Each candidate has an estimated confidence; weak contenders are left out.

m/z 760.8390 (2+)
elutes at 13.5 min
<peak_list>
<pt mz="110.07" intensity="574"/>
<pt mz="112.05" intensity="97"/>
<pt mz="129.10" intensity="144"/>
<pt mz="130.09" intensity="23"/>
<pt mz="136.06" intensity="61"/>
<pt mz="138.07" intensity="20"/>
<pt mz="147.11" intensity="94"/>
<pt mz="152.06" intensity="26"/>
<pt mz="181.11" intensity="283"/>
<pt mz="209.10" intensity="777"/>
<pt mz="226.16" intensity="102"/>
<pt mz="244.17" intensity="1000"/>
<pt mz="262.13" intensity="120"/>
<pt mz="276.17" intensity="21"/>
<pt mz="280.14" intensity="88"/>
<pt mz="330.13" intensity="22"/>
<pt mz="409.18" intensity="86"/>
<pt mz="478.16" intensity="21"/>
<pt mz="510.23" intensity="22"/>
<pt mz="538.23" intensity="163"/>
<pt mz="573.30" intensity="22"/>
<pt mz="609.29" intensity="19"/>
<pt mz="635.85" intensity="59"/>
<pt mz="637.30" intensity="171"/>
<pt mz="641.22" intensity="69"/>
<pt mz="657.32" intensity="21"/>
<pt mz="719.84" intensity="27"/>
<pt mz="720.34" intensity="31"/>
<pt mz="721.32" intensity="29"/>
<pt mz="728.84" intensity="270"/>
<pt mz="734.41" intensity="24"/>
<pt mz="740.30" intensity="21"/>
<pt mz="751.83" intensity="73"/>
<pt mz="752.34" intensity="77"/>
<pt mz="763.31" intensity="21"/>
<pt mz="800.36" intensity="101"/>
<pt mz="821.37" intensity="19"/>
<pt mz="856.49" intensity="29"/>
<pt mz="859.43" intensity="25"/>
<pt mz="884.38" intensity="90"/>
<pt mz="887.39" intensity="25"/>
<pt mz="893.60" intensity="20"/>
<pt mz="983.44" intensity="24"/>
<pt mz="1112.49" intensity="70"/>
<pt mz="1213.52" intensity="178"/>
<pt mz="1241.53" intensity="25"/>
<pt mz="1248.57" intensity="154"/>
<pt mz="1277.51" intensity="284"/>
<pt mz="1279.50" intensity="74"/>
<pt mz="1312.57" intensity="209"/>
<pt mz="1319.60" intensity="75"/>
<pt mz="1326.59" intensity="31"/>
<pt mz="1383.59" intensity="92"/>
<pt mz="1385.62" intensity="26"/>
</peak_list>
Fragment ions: y1+ +K = 147.11, y2+ +P = 244.17, y6+ = 721.32, y7+ +Y = 884.38, y9+ +EV = 1112.49, y10+ +E = 1241.53, y11+ +A = 1312.57, b2+ +HA = 209.10, b3+ +A = 280.14, b4+ +E = 409.18, b5+ +E = 538.23, b6+ +V = 637.30, b7+ +Y = 800.36, b8+ +S = 887.39, b11+ +M[Oxidation]QD = 1277.51, y1-H2O+ = 129.10, y1-NH3+ = 130.09, y2-H2O+ = 226.16, y6-CH4SO+ = 657.32, y11-CH4SO+ = 1248.57, y12-CH4SO+ = 1319.60, b3-H2O+ = 262.13, b11-CH4SO+ = 1213.52, a2+ = 181.11, a5+ = 510.23, a6+ = 609.29, parent-CH4SO++ = 728.84, parent-H2O++ = 751.83, int AEE = 330.13, int SM[Oxidation]QD = 478.16, immonium H = 110.07, parent-H2O++ M+1 = 752.34
Shortlist:
1. HAAEEVYSM[Oxidation]QDPK	confident
Protein: 5'/3'-nucleotidase SurE (surE, Q7N8K4)

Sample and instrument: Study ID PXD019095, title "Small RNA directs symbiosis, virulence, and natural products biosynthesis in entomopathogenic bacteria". Sample species: Photorhabdus laumondii. Enzyme: trypsin. MS/MS acquired on Q Exactive.